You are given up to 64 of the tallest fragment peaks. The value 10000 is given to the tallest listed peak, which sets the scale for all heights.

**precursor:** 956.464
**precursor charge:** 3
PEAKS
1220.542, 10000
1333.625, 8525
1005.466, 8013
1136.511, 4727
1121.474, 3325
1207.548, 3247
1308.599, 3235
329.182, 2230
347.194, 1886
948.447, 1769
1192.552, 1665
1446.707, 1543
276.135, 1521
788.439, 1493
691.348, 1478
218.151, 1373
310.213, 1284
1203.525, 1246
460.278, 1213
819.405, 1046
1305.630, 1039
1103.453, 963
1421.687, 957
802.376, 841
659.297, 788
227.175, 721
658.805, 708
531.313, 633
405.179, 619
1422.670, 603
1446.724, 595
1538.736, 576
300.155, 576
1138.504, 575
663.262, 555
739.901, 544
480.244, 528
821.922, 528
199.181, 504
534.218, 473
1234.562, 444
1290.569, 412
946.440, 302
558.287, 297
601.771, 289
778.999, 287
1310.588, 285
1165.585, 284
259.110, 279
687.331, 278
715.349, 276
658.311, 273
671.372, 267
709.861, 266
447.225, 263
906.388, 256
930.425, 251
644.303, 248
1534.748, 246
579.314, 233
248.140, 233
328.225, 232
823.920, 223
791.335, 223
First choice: FQEEEKDTNVIILTAMGEQC(+57.02)AIEAK
Confidence: almost certain, 99%
PTMs: carbamidomethylation on C20
Elemental formula: C122H199N31O44S2
Share of listed intensity explained: 87%
Cleavages seen: 20 of 24
Protein match: Eukaryotic translation initiation factor 5A (BJF96_g2494, A0A2J8CAU8)
Position in protein: 132-156
Precursor neutral mass: 2866.370 Da
Cleavage: one end was not made by the enzyme
Stretches of unproven order: F1-Q2, K6-D7, T8-N9, A24-K25
Peak assignments: y(2)+ 218.151, y(3)+ 347.194, y(4)+ 460.278, y(5)+ 531.313, y(6)+ 691.348, y(7)+ 819.405, y(8)+ 948.447, y(9)+ 1005.466, y(10)+ 1136.511, y(11)+ 1207.548, y(12)+ 1308.599, y(13)+ 1421.687, y(14)+ 1534.748, b(2)+ 276.135, b(3)+ 405.179, b(4)+ 534.218, b(5)+ 663.262, b(7)+ 906.388, b(9)+ 1121.474, b(10)+ 1220.542, b(11)+ 1333.625, b(12)+ 1446.707, y(3)-H2O+ 329.182, y(7)-NH3+ 802.376, y(8)-H2O+ 930.425, y(12)-H2O+ 1290.569, b(2)-NH3+ 259.110, b(9)-H2O+ 1103.453, b(10)-NH3+ 1203.525, b(10)-H2O++ 601.771, b(11)-H2O++ 658.311, b(11)-NH3++ 658.805, b(12)-NH3++ 715.349, b(14)-H2O++ 821.922, a(2)+ 248.140, a(10)+ 1192.552, a(11)+ 1305.630, int(II-CO) 199.181, int(II) 227.175, int(ILT-H2O) 310.213, int(ILT) 328.225

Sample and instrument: Sample species: Verticillium dahliae JR2. Sample details: strain: JR2; material: mycelium; medium: simulated xylem medium; time: 2 days; extract: GFP pull-down eluate. The protein sample was treated with trypsin for digestion. Acquisition was done on Q Exactive HF. Multiply charged fragments may be listed at their singly charged m/z, since the data were charge-deconvoluted.